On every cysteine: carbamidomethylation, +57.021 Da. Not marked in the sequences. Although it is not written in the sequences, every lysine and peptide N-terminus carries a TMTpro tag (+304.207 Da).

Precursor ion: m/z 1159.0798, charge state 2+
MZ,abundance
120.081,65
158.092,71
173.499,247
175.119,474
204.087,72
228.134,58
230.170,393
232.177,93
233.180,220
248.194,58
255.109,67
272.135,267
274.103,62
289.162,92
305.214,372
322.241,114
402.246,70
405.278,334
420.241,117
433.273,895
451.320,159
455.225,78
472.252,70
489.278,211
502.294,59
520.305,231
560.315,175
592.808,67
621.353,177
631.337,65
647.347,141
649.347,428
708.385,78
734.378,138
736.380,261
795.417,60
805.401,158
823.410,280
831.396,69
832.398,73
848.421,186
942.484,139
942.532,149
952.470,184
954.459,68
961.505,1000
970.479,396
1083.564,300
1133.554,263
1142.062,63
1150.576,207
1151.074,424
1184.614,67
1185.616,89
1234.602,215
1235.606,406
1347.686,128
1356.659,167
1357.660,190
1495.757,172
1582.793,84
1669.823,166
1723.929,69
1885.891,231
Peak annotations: 120.081 -> F immonium; 158.092 -> y1-NH3; 175.119 -> y1; 228.134 -> int(IN); 272.135 -> y2-NH3; 274.103 -> int(TGD); 289.162 -> y2; 305.214 -> intact tag; 402.246 -> y3; 405.278 -> a1; 433.273 -> b1; 472.252 -> y4-NH3; 489.278 -> y4; 502.294 -> b2-H2O; 520.305 -> b2; 560.315 -> y5; 621.353 -> a3; 631.337 -> b3-H2O; 647.347 -> y6; 649.347 -> b3; 708.385 -> a4; 734.378 -> y7; 736.380 -> b4; 795.417 -> a5; 805.401 -> b5-H2O; 823.410 -> b5; 831.396 -> y8-NH3; 832.398 -> y8-NH3 13C; 848.421 -> y8; 942.484 -> a6; 952.470 -> b6-H2O; 961.505 -> y9; 970.479 -> b6; 1083.564 -> b7; 1133.554 -> y11; 1150.576 -> prec-NH3++; 1151.074 -> prec-NH3++ 13C; 1184.614 -> b8; 1185.616 -> b8 13C; 1234.602 -> y12; 1347.686 -> y13; 1356.659 -> b10; 1357.660 -> b10 13C
Interpretation: QSESSFITGDINSSASLNR
Confidence: 99%
Competing matches: none in contention
PTMs: only the fixed ones
Theoretical neutral mass: 2316.1518 Da
Precursor error: -2.9 ppm
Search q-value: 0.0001
Measured neutral mass: 2316.145 Da

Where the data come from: The specimen is from Rattus norvegicus. Protease: trypsin. How were the spectra acquired? On Orbitrap Fusion, using HCD.